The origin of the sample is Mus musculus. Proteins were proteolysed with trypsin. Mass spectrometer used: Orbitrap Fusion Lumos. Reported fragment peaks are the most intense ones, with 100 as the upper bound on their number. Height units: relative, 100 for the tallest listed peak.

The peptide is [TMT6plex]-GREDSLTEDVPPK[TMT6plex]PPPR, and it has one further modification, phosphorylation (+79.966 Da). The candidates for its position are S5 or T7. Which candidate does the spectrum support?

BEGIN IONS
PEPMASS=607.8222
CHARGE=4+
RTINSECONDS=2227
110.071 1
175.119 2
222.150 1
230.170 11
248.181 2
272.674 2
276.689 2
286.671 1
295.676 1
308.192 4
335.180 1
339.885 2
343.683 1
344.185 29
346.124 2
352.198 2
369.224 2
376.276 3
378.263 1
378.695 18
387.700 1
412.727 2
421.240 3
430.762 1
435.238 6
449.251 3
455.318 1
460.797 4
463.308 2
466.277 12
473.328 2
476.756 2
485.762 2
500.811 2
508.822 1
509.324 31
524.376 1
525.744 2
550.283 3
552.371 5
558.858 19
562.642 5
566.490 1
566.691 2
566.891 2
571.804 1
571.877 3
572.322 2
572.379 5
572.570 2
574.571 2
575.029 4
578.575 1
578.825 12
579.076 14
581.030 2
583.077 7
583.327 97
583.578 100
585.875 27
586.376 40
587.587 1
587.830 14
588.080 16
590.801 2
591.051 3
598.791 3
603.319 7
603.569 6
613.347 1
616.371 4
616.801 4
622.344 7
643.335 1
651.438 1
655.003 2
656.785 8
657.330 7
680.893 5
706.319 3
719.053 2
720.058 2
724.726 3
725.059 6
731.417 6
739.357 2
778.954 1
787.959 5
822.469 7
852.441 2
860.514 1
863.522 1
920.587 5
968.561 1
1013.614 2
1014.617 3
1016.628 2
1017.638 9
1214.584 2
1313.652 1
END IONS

y(11)++ at 731.417 and y(12)++ at 787.959 can be matched with the modification on S5, but not with it on T7. Site assignment: S5 ([TMT6plex]-GREDS[Phospho]LTEDVPPK[TMT6plex]PPPR).

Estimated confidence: 0.99
Annotation:
* 175.119 = y(1)+
* 222.150 = b(2)++
* 230.170 = tag ion
* 286.671 = b(3)++
* 335.180 = b(4)-H2O++
* 339.885 = y(7)+++
* 344.185 = b(4)++
* 346.124 = internal TED
* 352.198 = y(3)-NH3+
* 369.224 = y(3)+
* 378.695 = b(5)-H3PO4++
* 435.238 = b(6)-H3PO4++
* 449.251 = y(4)-NH3+
* 455.318 = internal PK[TMT6plex]
* 460.797 = y(6)++
* 466.277 = y(4)+
* 485.762 = b(7)-H3PO4++
* 500.811 = y(7)-NH3++
* 509.324 = y(7)++
* 525.744 = b(7)-H2O++
* 550.283 = b(8)-H3PO4++
* 552.371 = internal PPK[TMT6plex]
* 558.858 = y(8)++
* 583.327 = precursor-H3PO4++++
* 583.578 = precursor-H3PO4++++ M+1
* 603.319 = precursor-H2O++++
* 603.569 = precursor-NH3++++
* 616.371 = y(9)++
* 651.438 = internal VPPK[TMT6plex]
* 655.003 = b(13)+++
* 656.785 = b(9)++
* 657.330 = b(10)-H3PO4++
* 680.893 = y(10)++
* 706.319 = b(10)++
* 731.417 = y(11)++
* 778.954 = y(12)-H2O++
* 787.959 = y(12)++
* 822.469 = y(13)-H3PO4++
* 920.587 = y(6)+
* 1017.638 = y(7)+
* 1214.584 = b(9)-H3PO4+
* 1313.652 = b(10)-H3PO4+